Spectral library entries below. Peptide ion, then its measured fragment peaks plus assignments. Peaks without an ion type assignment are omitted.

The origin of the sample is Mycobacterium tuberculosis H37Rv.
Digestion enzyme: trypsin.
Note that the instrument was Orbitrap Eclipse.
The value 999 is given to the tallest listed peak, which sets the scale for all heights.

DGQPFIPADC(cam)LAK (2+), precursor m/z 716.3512
  {129.102, 45} <y1-H2O+>
  {130.086, 32} <y1-NH3+>
  {145.061, 67} <a2+>
  {173.055, 68} <b2+>
  {217.134, 147} <PF-CO internal>
  {245.129, 328} <PF internal>
  {274.123, 48} <C(cam)L internal>
  {283.104, 58} <b3-H2O+>
  {301.116, 83} <b3+>
  {358.211, 93} <PFI internal>
  {444.156, 78} <PADC(cam) internal>
  {491.269, 65} <y4+>
  {557.241, 81} <PADC(cam)L internal>
  {566.294, 59} <y10++>
  {774.384, 999} <y7+>
  {887.464, 120} <y8+>
  {1034.545, 96} <y9+>
  {1131.588, 302} <y10+>
Match confidence: almost certain, 99%

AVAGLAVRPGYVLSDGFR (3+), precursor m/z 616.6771
  {120.081, 23} <immonium F>
  {136.075, 23} <immonium Y>
  {143.117, 294} <a2+>
  {171.112, 125} <b2+>
  {175.119, 62} <y1+>
  {242.150, 56} <b3+>
  {313.185, 24} <AGLA internal>
  {379.209, 165} <y3+>
  {412.256, 19} <b5+>
  {581.267, 47} <y5+>
  {625.318, 20} <y11-NH3++>
  {633.831, 27} <y11++>
  {683.369, 136} <y12++>
  {694.354, 51} <y6+>
  {718.888, 309} <y13++>
  {775.427, 72} <y14++>
  {775.936, 89} <y14++ iso1>
  {803.940, 406} <y15++>
  {839.459, 999} <y16++>
  {1110.561, 60} <y10+>
Match confidence: almost certain, 99%

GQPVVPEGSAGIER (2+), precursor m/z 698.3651
  {129.066, 17} <AG internal>
  {169.061, 45} <b2-NH3+>
  {169.134, 177} <PV-CO internal>
  {175.119, 25} <y1+>
  {186.087, 72} <b2+>
  {197.129, 266} <PV internal>
  {283.141, 27} <b3+>
  {296.197, 152} <PVV internal>
  {354.215, 25} <a4+>
  {365.182, 12} <b4-NH3+>
  {382.209, 52} <b4+>
  {453.284, 13} <a5+>
  {458.232, 73} <y9++>
  {464.252, 11} <b5-NH3+>
  {481.278, 39} <b5+>
  {507.767, 30} <y10++>
  {605.827, 30} <y12++>
  {689.358, 68} <y7+>
  {818.401, 28} <y8+>
  {897.441, 22} <y9-H2O+>
  {898.432, 31} <y9-NH3+>
  {915.453, 999} <y9+>
  {1014.521, 181} <y10+>
  {1113.588, 30} <y11+>
  {1210.640, 163} <y12+>
Match confidence: almost certain, 99%